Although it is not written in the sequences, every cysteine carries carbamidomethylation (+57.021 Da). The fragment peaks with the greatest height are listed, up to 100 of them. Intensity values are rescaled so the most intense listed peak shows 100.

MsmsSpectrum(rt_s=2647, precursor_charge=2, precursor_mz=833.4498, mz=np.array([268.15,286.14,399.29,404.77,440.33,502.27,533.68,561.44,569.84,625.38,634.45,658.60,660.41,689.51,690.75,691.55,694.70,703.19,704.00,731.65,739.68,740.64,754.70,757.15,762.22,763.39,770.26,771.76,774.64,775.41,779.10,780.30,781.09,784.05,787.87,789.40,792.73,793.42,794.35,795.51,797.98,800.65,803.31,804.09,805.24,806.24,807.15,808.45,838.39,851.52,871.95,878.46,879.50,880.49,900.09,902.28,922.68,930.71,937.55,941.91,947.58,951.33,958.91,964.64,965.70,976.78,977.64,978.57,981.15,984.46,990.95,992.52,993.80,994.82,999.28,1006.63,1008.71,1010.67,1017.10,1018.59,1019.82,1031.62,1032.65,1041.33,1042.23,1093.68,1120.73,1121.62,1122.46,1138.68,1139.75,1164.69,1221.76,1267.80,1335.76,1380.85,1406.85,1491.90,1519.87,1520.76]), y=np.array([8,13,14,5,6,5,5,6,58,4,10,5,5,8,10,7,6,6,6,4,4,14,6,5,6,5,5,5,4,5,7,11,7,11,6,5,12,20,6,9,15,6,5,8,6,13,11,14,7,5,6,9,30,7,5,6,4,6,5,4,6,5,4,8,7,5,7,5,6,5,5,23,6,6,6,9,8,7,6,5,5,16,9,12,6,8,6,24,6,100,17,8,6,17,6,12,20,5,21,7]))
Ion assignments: y5 at 502.27, y7 +SA at 660.41, y12 at 1138.68, y12++ at 569.84, y13 +E at 1267.80, y13++ at 634.45, y14 +L at 1380.85, y15++ +V at 740.64, y16++ +S at 784.05, b3 +(fo)-ASV at 286.14, b4 +L at 399.29, b6 +EP at 625.38, b10 at 1006.63, b11 +S at 1093.68, b12 +A at 1164.69, b13 +G at 1221.76, b14 +N at 1335.76, b15 +A at 1406.85, b16 +L at 1519.87, y12-H2O at 1120.73, y12-NH3 at 1121.62, b3-H2O at 268.15, a16 at 1491.90, y12-NH3 isotope at 1122.46, y12 isotope at 1139.75, b16 isotope at 1520.76
Call: (fo)-ASVLEPGRPASAGNALK, probability 45% or AS(fo)VLEPGRPASAGNALK, probability 35% or none of these, probability 20%
The doubt is over which residue is modified.

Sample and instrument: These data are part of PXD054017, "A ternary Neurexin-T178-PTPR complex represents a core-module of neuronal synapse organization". The study's record names Mus musculus and Rattus norvegicus. Conditions of this sample: material: brain membrane fraction; treatment: affinity purification with anti-RTN4R; method: Orbitrap Elite, CID top10. The proteins were cleaved with trypsin. Fragments were measured at unit resolution, so match them within 0.5 m/z.